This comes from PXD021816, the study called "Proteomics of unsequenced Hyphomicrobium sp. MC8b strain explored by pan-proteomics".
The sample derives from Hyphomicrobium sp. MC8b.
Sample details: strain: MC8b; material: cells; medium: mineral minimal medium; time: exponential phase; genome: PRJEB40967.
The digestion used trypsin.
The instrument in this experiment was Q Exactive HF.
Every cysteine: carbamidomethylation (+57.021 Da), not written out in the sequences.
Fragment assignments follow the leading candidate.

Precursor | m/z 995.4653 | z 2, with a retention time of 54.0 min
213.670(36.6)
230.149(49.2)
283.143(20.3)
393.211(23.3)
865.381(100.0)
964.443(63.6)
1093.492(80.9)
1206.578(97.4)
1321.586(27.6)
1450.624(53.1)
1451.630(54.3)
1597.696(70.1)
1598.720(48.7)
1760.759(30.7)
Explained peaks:
* 230.149 = b2
* 393.211 = b3
* 865.381 = y8
* 964.443 = y9
* 1093.492 = y10
* 1206.578 = y11
* 1321.586 = y12
* 1450.624 = y13
* 1451.630 = y13 M+1
* 1597.696 = y14
* 1760.759 = y15
Candidates:
- TKYFEDLEVGQEASMSR (0.99)
Calculated mass: 1988.9150 Da; Intensity explained: 86%; Cleavages seen: 8 of 16; Measured neutral mass: 1988.916 Da; Order not fixed by the main ion series: T1-K2, G10-R17